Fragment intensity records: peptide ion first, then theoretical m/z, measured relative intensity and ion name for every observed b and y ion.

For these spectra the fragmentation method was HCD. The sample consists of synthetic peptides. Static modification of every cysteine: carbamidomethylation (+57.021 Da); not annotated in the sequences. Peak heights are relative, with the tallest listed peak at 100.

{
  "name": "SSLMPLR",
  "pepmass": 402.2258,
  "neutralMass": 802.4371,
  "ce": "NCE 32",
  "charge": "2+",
  "m_z": [175.071, 175.119, 258.652, 288.155, 288.203, 385.256, 516.296, 629.380, 716.412],
  "intensity": [17, 59, 2, 7, 3, 100, 69, 48, 6],
  "annotation": ["b2", "y1", "y4²⁺", "b3", "y2", "y3", "y4", "y5", "y6"]
}

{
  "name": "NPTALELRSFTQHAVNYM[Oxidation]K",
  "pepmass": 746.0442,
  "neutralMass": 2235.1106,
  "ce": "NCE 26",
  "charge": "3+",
  "m_z": [147.113, 212.103, 294.148, 313.151, 384.188, 439.713, 457.212, 497.272, 571.254, 615.828, 626.314, 670.323, 741.360, 748.386, 749.367, 783.905, 805.909, 833.439, 870.430, 878.419, 890.460, 926.972, 962.491, 971.992, 1013.015, 1045.510, 1358.706],
  "intensity": [19, 52, 11, 19, 15, 22, 7, 11, 11, 4, 4, 41, 100, 19, 15, 22, 26, 15, 37, 22, 7, 70, 70, 22, 56, 15, 7],
  "annotation": ["y1", "b2", "y2", "b3", "b4", "y7²⁺", "y3", "b5", "y4", "b11²⁺", "b6", "y5", "y6", "b13²⁺", "y12²⁺", "b14²⁺", "y13²⁺", "b15²⁺", "y14²⁺", "y7", "b16²⁺", "y15²⁺", "y16²⁺", "b17²⁺", "y17²⁺", "b18²⁺", "b12"]
}

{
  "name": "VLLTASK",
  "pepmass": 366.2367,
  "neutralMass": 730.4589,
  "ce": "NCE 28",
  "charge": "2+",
  "m_z": [147.113, 213.160, 234.145, 305.182, 316.703, 406.230, 519.314, 632.398],
  "intensity": [5, 27, 18, 17, 2, 27, 100, 42],
  "annotation": ["y1", "b2", "y2", "y3", "y6²⁺", "y4", "y5", "y6"]
}

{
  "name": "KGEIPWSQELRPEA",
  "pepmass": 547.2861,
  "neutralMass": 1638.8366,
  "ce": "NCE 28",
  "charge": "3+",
  "m_z": [186.124, 219.098, 263.155, 315.166, 316.150, 356.195, 399.711, 421.722, 428.250, 463.740, 465.238, 472.251, 525.303, 528.261, 558.278, 585.336, 606.804, 662.854, 663.346, 711.382, 714.378, 756.378, 775.902, 798.414, 842.437, 926.473, 929.469, 1055.516, 1115.548],
  "intensity": [2, 1, 3, 7, 38, 32, 8, 11, 100, 2, 11, 36, 50, 8, 1, 88, 31, 32, 24, 50, 95, 1, 11, 21, 41, 11, 35, 5, 2],
  "annotation": ["b2", "y2", "b5²⁺", "b3", "y3", "b6²⁺", "b7²⁺", "y7²⁺", "b4", "b8²⁺", "y8²⁺", "y4", "b5", "b9²⁺", "y9²⁺", "y5", "y10²⁺", "b11²⁺", "y11²⁺", "b6", "y6", "y13²⁺", "b13²⁺", "b7", "y7", "b8", "y8", "b9", "y9"]
}

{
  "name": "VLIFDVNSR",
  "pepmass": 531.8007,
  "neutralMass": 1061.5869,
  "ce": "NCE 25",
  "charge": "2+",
  "m_z": [213.160, 262.151, 326.244, 369.182, 376.194, 425.725, 473.312, 475.262, 482.267, 588.339, 590.289, 737.358, 850.442, 963.526],
  "intensity": [73, 1, 16, 2, 7, 26, 2, 12, 4, 1, 36, 100, 96, 8],
  "annotation": ["b2", "y2", "b3", "y6²⁺", "y3", "y7²⁺", "b4", "y4", "y8²⁺", "b5", "y5", "y6", "y7", "y8"]
}

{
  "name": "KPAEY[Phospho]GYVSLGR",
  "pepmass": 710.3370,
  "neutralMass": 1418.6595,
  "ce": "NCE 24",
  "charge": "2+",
  "m_z": [175.119, 226.155, 232.140, 297.192, 345.224, 426.235, 432.257, 597.763, 646.290, 669.264, 751.410, 988.418, 994.439, 1123.482, 1194.519, 1245.555, 1291.572],
  "intensity": [2, 95, 2, 4, 2, 1, 8, 6, 60, 2, 3, 7, 4, 5, 100, 1, 9],
  "annotation": ["y1", "b2", "y2", "b3", "y3", "b4", "y4", "y10²⁺", "y11²⁺", "b5", "y7", "b8", "y8", "y9", "y10", "b11", "y11"]
}

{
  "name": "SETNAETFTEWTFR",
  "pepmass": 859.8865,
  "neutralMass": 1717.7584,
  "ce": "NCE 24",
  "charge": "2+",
  "m_z": [175.119, 217.082, 318.130, 322.187, 423.235, 503.210, 609.314, 738.357, 751.849, 839.405, 880.368, 986.473, 1087.521, 1216.563, 1287.600, 1401.643],
  "intensity": [47, 36, 14, 17, 32, 23, 44, 15, 18, 47, 12, 49, 100, 67, 35, 18],
  "annotation": ["y1", "b2", "b3", "y2", "y3", "b5", "y4", "y5", "y12²⁺", "y6", "b8", "y7", "y8", "y9", "y10", "y11"]
}